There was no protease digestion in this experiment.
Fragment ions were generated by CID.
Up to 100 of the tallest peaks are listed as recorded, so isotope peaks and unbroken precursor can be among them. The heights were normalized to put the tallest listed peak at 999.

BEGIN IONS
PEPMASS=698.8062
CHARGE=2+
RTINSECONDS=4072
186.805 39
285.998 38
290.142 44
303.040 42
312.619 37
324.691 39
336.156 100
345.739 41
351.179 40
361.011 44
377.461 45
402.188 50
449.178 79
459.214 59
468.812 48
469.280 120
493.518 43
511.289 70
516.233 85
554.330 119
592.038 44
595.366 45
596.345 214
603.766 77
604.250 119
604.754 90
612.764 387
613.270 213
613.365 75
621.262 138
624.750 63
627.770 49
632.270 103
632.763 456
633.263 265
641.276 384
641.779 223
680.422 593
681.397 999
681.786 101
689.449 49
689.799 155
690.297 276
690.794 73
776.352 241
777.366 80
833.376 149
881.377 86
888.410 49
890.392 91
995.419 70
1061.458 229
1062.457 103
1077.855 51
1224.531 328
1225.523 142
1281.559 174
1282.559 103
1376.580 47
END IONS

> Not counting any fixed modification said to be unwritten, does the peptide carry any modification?
No.

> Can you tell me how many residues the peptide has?
Peptide length = 14 residues.

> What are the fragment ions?
336.16 = y3 | 402.19 = b3 | 459.21 = b4 | 516.23 = b5 | 603.77 = b12-H2O++ | 604.25 = b12-NH3++ | 604.75 = b12-NH3++ iso1 | 612.76 = b12++ | 613.27 = b12++ iso1 | 621.26 = y7 | 632.27 = b13-H2O++ | 632.76 = b13-NH3++ | 633.26 = b13-NH3++ iso1 | 641.28 = b13++ | 641.78 = b13++ iso1 | 689.80 = parent-H2O++ | 690.30 = parent-NH3++ | 690.79 = parent-NH3++ iso1 | 776.35 = b7 | 833.38 = b8 | 881.38 = y9 | 890.39 = b9 | 995.42 = y11 | 1061.46 = b11 | 1062.46 = b11 iso1 | 1224.53 = b12 | 1281.56 = b13 | 1282.56 = b13 iso1

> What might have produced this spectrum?
RNMGGPYGGGNYGP, 99%

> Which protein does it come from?
Heterogeneous nuclear ribonucleoproteins A2/B1 (HNRNPA2B1, P22626), residues 325 to 338.

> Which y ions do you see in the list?
y3, y7, y9 and y11.

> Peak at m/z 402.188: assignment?
m/z: 402.188 | Ion: b3 | Description: the first 3 residues (RNM), charge 1+